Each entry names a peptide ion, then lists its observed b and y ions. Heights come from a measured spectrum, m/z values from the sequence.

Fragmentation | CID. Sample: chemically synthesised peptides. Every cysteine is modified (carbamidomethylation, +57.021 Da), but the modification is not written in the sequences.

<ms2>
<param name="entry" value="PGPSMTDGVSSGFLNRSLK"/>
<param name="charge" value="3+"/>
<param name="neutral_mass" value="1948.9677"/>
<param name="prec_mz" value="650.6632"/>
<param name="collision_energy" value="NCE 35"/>
<mzs>252.1343 252.1686 260.1969 309.1901 339.1663 347.2289 439.2664 467.7771 470.2068 503.3300 511.2931 554.8091 571.2545 604.3433 617.3729 632.8541 686.2814 690.3675 730.4570 740.8914 743.3029 802.3803 806.4116 842.3713 845.8963 849.9276 877.5254 898.4540 902.4384 926.9647 929.4033 934.5469 1016.4354 1021.5789 1073.4568 1108.6110 1207.6793 1220.5253 1264.7008 1333.6093</mzs>
<intensities>1 1 1 1 2 1 2 3 5 3 3 8 5 2 6 41 9 13 4 52 3 2 39 5 4 41 4 99 10 100 3 3 1 2 2 2 1 1 4 1</intensities>
<annotation>"b3" "y4²⁺" "y2" "y5²⁺" "b4" "y3" "y7²⁺" "y8²⁺" "b5" "y4" "y9²⁺" "y10²⁺" "b6" "y11²⁺" "y5" "y12²⁺" "b7" "y13²⁺" "y6" "y14²⁺" "b8" "b16²⁺" "y15²⁺" "b9" "b17²⁺" "y16²⁺" "y7" "y17²⁺" "b18²⁺" "y18²⁺" "b10" "y8" "b11" "y9" "b12" "y10" "y11" "b13" "y12" "b14"</annotation>
</ms2>

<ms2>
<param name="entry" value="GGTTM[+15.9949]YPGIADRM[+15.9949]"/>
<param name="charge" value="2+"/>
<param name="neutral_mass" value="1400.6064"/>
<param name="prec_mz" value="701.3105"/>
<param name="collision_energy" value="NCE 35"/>
<mzs>216.0979 317.1456 322.1544 388.1920 437.1813 464.1810 469.7237 508.2184 543.2413 593.7652 618.7875 621.3025 627.2443 644.2890 672.7997 678.3239 724.2971 775.3767 781.3185 894.4026 938.4400 965.4397 1080.4667 1085.4755 1186.5231 1236.5677 1287.5708</mzs>
<intensities>1 1 4 1 11 4 1 31 2 12 4 3 19 4 1 7 1 100 2 18 37 7 3 9 1 3 1</intensities>
<annotation>"b3" "b4" "y2" "y7²⁺" "y3" "b5" "y8²⁺" "y4" "y9²⁺" "y10²⁺" "b12²⁺" "y5" "b6" "y11²⁺" "y12²⁺" "y6" "b7" "y7" "b8" "b9" "y8" "b10" "b11" "y9" "y10" "b12" "y11"</annotation>
</ms2>

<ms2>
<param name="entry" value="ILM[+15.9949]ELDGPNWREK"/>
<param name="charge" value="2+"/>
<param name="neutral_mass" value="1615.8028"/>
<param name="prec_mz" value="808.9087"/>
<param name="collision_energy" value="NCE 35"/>
<mzs>227.1754 276.1554 374.2108 415.2194 432.2565 443.7301 501.2436 503.2534 557.7856 616.3375 618.3358 622.3069 671.3347 695.8246 731.3644 732.3787 735.8559 752.3666 788.3859 829.4315 885.4387 886.4530 999.4816 1001.4799 1114.5640 1185.5609 1243.6066 1341.6620 1390.6420 1470.7046</mzs>
<intensities>1 2 2 1 3 2 2 4 1 6 7 2 5 100 26 5 4 7 9 4 9 79 1 11 7 3 2 2 2 2</intensities>
<annotation>"b2" "y2" "b3" "y6²⁺" "y3" "y7²⁺" "y8²⁺" "b4" "y9²⁺" "b5" "y4" "y10²⁺" "b11²⁺" "y11²⁺" "b6" "y5" "b12²⁺" "y12²⁺" "b7" "y6" "b8" "y7" "b9" "y8" "y9" "b10" "y10" "b11" "y11" "b12"</annotation>
</ms2>

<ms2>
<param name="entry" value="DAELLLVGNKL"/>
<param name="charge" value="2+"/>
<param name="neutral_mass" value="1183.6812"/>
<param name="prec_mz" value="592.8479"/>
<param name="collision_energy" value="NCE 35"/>
<mzs>187.0713 260.1969 316.1139 322.2105 374.2398 429.1980 431.2613 435.2946 499.8159 530.3297 535.3344 542.2820 643.4138 655.3661 754.4345 756.4978 811.4560 869.5818 925.4989 998.6245 1053.5939 1069.6616</mzs>
<intensities>3 6 8 1 7 16 47 1 4 31 1 47 22 70 100 15 11 8 13 2 51 1</intensities>
<annotation>"b2" "y2" "b3" "y6²⁺" "y3" "b4" "y4" "y8²⁺" "y9²⁺" "y5" "y10²⁺" "b5" "y6" "b6" "b7" "y7" "b8" "y8" "b9" "y9" "b10" "y10"</annotation>
</ms2>

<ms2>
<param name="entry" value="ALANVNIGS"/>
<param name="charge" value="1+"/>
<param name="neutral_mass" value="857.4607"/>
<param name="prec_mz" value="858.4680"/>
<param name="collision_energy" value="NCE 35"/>
<mzs>256.1656 276.1554 370.2085 390.1983 469.2769 489.2667 583.3198 603.3097 674.3468 696.4039 753.4254 787.4308</mzs>
<intensities>1 1 3 5 30 22 20 25 20 100 53 2</intensities>
<annotation>"b3" "y3" "b4" "y4" "b5" "y5" "b6" "y6" "y7" "b7" "b8" "y8"</annotation>
</ms2>

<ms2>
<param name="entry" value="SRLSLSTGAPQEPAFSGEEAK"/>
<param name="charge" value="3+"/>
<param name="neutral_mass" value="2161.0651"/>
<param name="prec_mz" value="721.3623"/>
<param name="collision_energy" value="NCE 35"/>
<mzs>218.1499 244.1404 279.1739 347.1925 357.2245 373.2138 384.1821 437.2431 468.2271 476.2351 533.2566 549.7988 557.3406 614.3200 620.2886 644.3726 645.3041 662.8464 680.8226 709.3333 745.4203 759.8572 767.3570 771.8992 802.4418 803.3732 815.4152 838.3941 843.9259 859.9152 873.4789 903.4312 908.4472 935.4469 959.9733 970.5316 972.9685 1008.4871 1038.0238 1064.4895 1098.5902 1192.5481 1227.6328 1289.6008 1360.6379 1805.8552</mzs>
<intensities>2 2 1 1 2 1 1 6 35 2 7 7 7 50 14 9 100 9 6 27 6 4 12 10 5 5 10 9 1 3 67 4 6 72 5 2 5 7 2 10 5 1 18 7 1 1</intensities>
<annotation>"y2" "b2" "b5²⁺" "y3" "b3" "b7²⁺" "y7²⁺" "b9²⁺" "y9²⁺" "y4" "y5" "b11²⁺" "b5" "b12²⁺" "y6" "b6" "y12²⁺" "b13²⁺" "y13²⁺" "y14²⁺" "b7" "y15²⁺" "y7" "b15²⁺" "b8" "y16²⁺" "b16²⁺" "y8" "b17²⁺" "y17²⁺" "b9" "y18²⁺" "b18²⁺" "y9" "y19²⁺" "b10" "b19²⁺" "b20²⁺" "y20²⁺" "y10" "b11" "y11" "b12" "y12" "y13" "y18"</annotation>
</ms2>

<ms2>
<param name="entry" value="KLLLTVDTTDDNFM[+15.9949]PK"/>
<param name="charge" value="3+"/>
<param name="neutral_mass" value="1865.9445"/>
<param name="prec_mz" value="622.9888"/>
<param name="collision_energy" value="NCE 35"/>
<mzs>242.1863 244.1656 269.6383 285.2047 326.6598 355.2704 384.1733 391.2010 392.2524 441.6867 442.7762 468.3544 492.2106 493.3000 538.2694 542.7344 550.8135 569.4021 600.2479 608.3270 649.7821 652.3123 665.3484 668.4705 700.3059 738.8827 756.8480 767.3392 783.4974 812.4004 813.3900 860.9268 869.9320 882.3662 884.5452 983.4139 985.5928 1084.4615 1100.6198 1199.4885 1215.6467 1329.6897 1399.6046</mzs>
<intensities>2 36 1 1 2 8 4 31 9 14 17 25 26 17 37 21 32 19 30 20 16 23 17 28 18 29 11 30 18 100 21 12 2 64 24 11 12 5 4 2 2 1 1</intensities>
<annotation>"b2" "y2" "y4²⁺" "b5²⁺" "y5²⁺" "b3" "y6²⁺" "y3" "b7²⁺" "y7²⁺" "b8²⁺" "b4" "y8²⁺" "b9²⁺" "y4" "y9²⁺" "b10²⁺" "b5" "y10²⁺" "b11²⁺" "y11²⁺" "y5" "b12²⁺" "b6" "y12²⁺" "b13²⁺" "y13²⁺" "y6" "b7" "b14²⁺" "y14²⁺" "b15²⁺" "y15²⁺" "y7" "b8" "y8" "b9" "y9" "b10" "y10" "b11" "b12" "y12"</annotation>
</ms2>

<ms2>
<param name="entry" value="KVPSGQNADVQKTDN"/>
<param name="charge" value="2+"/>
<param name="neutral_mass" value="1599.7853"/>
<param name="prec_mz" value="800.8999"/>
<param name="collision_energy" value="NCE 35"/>
<mzs>228.1707 248.0877 325.2234 349.1354 356.1928 410.1958 412.2554 449.2249 469.2769 477.2303 562.7884 595.2758 597.3355 605.2889 626.8359 638.7918 677.3597 687.3182 704.3574 711.3784 734.8732 736.8524 782.4155 819.3843 890.4214 897.4424 996.5109 1004.4644 1124.5695 1132.5229 1189.5443 1252.6644 1276.5764 1353.7122 1373.6292 1468.7390 1472.6976</mzs>
<intensities>1 1 1 2 1 1 1 1 1 7 1 1 1 4 3 1 10 100 12 2 48 17 5 3 2 18 10 3 13 1 3 4 1 1 12 1 1</intensities>
<annotation>"b2" "y2" "b3" "y3" "b7²⁺" "y7²⁺" "b4" "b9²⁺" "b5" "y4" "b11²⁺" "y11²⁺" "b6" "y5" "b12²⁺" "y12²⁺" "b13²⁺" "y13²⁺" "y6" "b7" "b14²⁺" "y14²⁺" "b8" "y7" "y8" "b9" "b10" "y9" "b11" "y10" "y11" "b12" "y12" "b13" "y13" "b14" "y14"</annotation>
</ms2>

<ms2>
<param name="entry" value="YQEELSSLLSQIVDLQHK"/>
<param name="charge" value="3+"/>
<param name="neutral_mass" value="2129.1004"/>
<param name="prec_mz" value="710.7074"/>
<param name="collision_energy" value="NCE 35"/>
<mzs>263.1608 284.1717 292.1292 320.6743 370.2085 412.2303 421.1718 426.7505 490.7798 525.3143 534.2958 550.2144 590.8379 640.3413 647.3799 663.2985 690.8959 734.4119 739.4097 750.3304 790.9540 837.3625 852.4938 855.4753 919.9965 950.4465 980.5524 984.0258 992.5048 1063.5306 1067.5844 1150.5626 1180.6685 1278.6212 1293.7526 1380.7845 1391.7053 1467.8165 1490.7737 1605.8007 1718.8848</mzs>
<intensities>1 1 8 1 1 1 2 1 1 3 1 1 1 3 1 2 3 12 4 1 10 1 2 16 100 1 1 3 1 1 2 1 1 1 1 1 1 1 1 1 1</intensities>
<annotation>"y4²⁺" "y2" "b2" "y5²⁺" "y6²⁺" "y3" "b3" "y7²⁺" "y8²⁺" "y4" "y9²⁺" "b4" "y10²⁺" "y5" "y11²⁺" "b5" "y12²⁺" "y13²⁺" "y6" "b6" "y14²⁺" "b7" "y7" "y15²⁺" "y16²⁺" "b8" "y8" "y17²⁺" "b17²⁺" "b9" "y9" "b10" "y10" "b11" "y11" "y12" "b12" "y13" "b13" "b14" "b15"</annotation>
</ms2>

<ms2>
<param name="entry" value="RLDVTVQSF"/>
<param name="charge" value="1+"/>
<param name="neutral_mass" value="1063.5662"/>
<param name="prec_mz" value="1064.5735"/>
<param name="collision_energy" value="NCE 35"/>
<mzs>381.1768 385.2194 480.2453 484.2878 581.2930 585.3355 680.3614 684.4039 795.3883 812.4625 899.4945 908.4724</mzs>
<intensities>2 100 1 25 1 8 1 21 28 41 49 2</intensities>
<annotation>"y3" "b3" "y4" "b4" "y5" "b5" "y6" "b6" "y7" "b7" "b8" "y8"</annotation>
</ms2>

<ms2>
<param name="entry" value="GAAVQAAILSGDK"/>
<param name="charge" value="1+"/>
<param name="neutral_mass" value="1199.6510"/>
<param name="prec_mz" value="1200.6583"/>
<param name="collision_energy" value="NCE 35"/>
<mzs>406.1932 427.2299 498.2671 519.2773 569.3042 632.3614 682.3882 703.3985 774.4356 795.4723 882.5043 902.4942 939.5258 1001.5626 1054.5527 1072.5997 1143.6368</mzs>
<intensities>25 11 12 83 48 90 100 75 86 91 44 59 10 37 81 70 1</intensities>
<annotation>"y4" "b5" "b6" "y5" "b7" "y6" "b8" "y7" "y8" "b9" "b10" "y9" "b11" "y10" "b12" "y11" "y12"</annotation>
</ms2>